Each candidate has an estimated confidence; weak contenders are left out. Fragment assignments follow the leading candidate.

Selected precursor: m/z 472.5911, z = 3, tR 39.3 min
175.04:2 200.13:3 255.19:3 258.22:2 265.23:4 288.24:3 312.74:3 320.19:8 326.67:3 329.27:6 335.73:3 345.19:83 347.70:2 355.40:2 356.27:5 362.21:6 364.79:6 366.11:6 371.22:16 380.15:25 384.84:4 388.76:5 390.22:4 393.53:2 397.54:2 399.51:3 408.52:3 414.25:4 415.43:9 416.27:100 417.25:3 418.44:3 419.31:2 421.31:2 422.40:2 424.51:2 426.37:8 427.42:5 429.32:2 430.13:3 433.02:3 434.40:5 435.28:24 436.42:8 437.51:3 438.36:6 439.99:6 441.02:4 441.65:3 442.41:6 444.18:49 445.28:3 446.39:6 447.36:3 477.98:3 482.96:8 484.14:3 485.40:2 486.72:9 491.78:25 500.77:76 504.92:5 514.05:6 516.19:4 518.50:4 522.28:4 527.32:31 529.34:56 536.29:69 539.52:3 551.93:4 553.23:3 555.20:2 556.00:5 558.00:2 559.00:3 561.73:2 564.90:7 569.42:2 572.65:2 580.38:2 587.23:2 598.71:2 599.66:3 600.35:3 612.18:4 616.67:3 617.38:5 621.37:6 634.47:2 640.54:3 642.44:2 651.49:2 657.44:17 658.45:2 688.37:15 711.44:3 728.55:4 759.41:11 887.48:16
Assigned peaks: 258.22 [b(2)]; 288.24 [y(2)]; 345.19 [y(3)]; 371.22 [b(7)-H2O²⁺]; 380.15 [b(7)²⁺]; 416.27 [y(4)]; 417.25 [y(4) iso1]; 435.28 [b(8)-H2O²⁺]; 444.18 [b(8)²⁺]; 491.78 [b(9)-H2O²⁺]; 500.77 [b(9)²⁺]; 516.19 [b(4)]; 527.32 [b(10)-H2O²⁺]; 529.34 [y(5)]; 536.29 [b(10)²⁺]; 617.38 [b(5)]; 657.44 [y(6)]; 658.45 [y(6) iso1]; 688.37 [b(6)]; 728.55 [y(7)]; 759.41 [b(7)]; 887.48 [b(8)]
Assignment: TREETAAQLAGLR, high
Theoretical neutral mass: 1414.7528 Da | Error: -1.0 ppm

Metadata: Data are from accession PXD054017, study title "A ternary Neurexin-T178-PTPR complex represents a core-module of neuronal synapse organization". The study covers Mus musculus and Rattus norvegicus. The sample: material: brain membrane fraction; treatment: affinity purification with anti-NXPH3; method: Orbitrap Elite, CID top10. Enzyme used for proteolysis: trypsin. Fragmentation technique: CID. MS2 resolution: low (0.5 m/z tolerance).